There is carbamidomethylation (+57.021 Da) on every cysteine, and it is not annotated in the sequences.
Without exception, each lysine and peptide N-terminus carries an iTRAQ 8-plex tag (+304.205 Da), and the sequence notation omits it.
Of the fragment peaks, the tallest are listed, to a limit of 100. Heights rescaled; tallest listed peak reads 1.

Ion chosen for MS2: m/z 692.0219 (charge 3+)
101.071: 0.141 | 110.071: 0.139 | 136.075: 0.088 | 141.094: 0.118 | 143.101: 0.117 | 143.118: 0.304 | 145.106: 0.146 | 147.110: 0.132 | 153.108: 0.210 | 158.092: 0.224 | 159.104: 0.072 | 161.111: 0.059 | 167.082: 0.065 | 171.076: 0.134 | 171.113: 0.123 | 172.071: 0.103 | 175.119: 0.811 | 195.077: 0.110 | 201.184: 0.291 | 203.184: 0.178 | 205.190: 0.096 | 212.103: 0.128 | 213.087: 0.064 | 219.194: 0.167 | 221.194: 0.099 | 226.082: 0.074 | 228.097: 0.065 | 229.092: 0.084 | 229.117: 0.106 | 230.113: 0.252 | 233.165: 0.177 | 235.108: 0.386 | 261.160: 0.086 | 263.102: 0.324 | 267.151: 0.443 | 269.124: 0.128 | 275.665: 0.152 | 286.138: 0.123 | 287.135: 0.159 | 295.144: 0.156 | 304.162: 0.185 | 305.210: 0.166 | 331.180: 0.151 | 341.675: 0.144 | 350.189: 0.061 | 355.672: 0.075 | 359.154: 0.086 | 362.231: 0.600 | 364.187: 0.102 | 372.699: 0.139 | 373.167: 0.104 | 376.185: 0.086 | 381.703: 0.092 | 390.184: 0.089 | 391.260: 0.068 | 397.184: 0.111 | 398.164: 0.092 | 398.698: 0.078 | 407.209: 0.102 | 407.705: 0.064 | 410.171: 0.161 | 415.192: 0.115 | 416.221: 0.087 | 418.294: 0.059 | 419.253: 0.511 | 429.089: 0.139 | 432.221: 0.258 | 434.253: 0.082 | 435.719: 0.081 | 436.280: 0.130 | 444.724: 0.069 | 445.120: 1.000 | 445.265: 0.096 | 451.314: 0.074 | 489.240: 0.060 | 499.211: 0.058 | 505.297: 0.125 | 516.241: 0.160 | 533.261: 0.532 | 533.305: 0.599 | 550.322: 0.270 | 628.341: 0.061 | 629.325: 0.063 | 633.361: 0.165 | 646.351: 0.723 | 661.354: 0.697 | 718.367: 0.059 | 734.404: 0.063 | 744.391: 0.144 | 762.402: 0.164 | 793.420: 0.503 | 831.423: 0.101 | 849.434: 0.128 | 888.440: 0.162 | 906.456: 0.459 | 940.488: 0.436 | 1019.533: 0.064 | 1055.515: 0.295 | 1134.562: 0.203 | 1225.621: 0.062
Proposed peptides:
#1 GGNQTSGIDFFITQER [99%]
Molecular formula: C83[13C]7H140N25[15N]O30
Precursor error: +0.2 ppm
Matched intensity: 66%
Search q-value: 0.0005
From protein: Nonsense-mediated mRNA decay factor SMG9 (Smg9, Q5PQS6)
Protein positions: 249-264
Interpreted peaks:
175.119,y1
646.351,y5
661.354,b4
362.231,b1
533.305,b3
533.261,y4
419.253,b2
793.420,y6
906.456,b7
267.151,internal FF-CO
940.488,y7
235.108,internal DF-CO
263.102,internal DF
143.118,internal GI-CO
1055.515,y8
432.221,y3
230.113,internal QT
158.092,y1-NH3
1134.562,b9
304.162,y2
233.165,internal FI-CO
305.210,cleaved tag
633.361,a4
762.402,b5
888.440,b7-H2O
410.171,internal DFF
516.241,y4-NH3
287.135,y2-NH3
295.144,internal FF
744.391,b5-H2O
101.071,imm. Q
849.434,b6
212.103,internal QT-H2O
505.297,a3
286.138,internal GID
171.113,internal GI
415.192,y3-NH3
229.117,internal ID
373.167,internal SGID
172.071,internal GN
831.423,b6-H2O
376.185,internal IDF
359.154,internal TQE
261.160,internal FI
391.260,a2
1019.533,b8
629.325,y5-NH3
734.404,a5
1225.621,y10
628.341,y5-H2O

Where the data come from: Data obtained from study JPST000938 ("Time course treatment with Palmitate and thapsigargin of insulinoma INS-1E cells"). organism=Rattus rattus. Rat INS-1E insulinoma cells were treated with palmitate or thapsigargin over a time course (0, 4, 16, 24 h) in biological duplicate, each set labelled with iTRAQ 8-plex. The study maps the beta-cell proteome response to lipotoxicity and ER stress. Recorded for this sample: material: INS-1E insulinoma cells; strain: INS-1E. The peptides result from digestion with trypsin. Precursors were fragmented using HCD; instrument: LTQ Orbitrap Velos.